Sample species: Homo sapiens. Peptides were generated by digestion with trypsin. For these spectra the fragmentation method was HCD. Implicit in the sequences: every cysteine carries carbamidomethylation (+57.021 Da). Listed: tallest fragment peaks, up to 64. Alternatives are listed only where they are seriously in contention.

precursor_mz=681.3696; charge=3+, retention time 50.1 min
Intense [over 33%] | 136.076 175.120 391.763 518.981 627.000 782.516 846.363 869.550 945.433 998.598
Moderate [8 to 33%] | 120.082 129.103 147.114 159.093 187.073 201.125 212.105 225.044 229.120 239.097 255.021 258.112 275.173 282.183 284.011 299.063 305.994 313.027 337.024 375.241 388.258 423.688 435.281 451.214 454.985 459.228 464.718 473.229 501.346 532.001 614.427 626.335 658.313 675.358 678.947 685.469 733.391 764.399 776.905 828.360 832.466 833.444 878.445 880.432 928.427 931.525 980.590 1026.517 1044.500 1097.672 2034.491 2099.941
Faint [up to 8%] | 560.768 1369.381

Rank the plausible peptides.
WTKDGEEVVESPALLLQK (confidence 0.99)

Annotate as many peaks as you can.
129.10 (y1-H2O+), 147.11 (y1+), 159.09 (immonium W), 187.07 (GE internal), 201.13 (EV-CO internal), 229.12 (EV internal), 275.17 (y2+), 282.18 (PAL internal), 388.26 (y3+), 391.76 (y7++), 423.69 (b7++), 435.28 (y8++), 464.72 (b8-NH3++), 473.23 (b8++), 501.35 (y4+), 614.43 (y5+), 675.36 (parent-H2O+++), 685.47 (y6+), 782.52 (y7+), 828.36 (b7-H2O+), 846.36 (b7+), 869.55 (y8+), 928.43 (b8-NH3+), 945.43 (b8+), 980.59 (y9-H2O+), 998.60 (y9+), 1026.52 (b9-H2O+), 1044.50 (b9+), 1097.67 (y10+)

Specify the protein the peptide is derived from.
Obscurin-like protein 1 (OBSL1, O75147), residues 931 to 948.

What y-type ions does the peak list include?
y1, y2, y3, y4, y5, y6, y7, y8, y9 and y10.

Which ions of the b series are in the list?
b7, b8 and b9.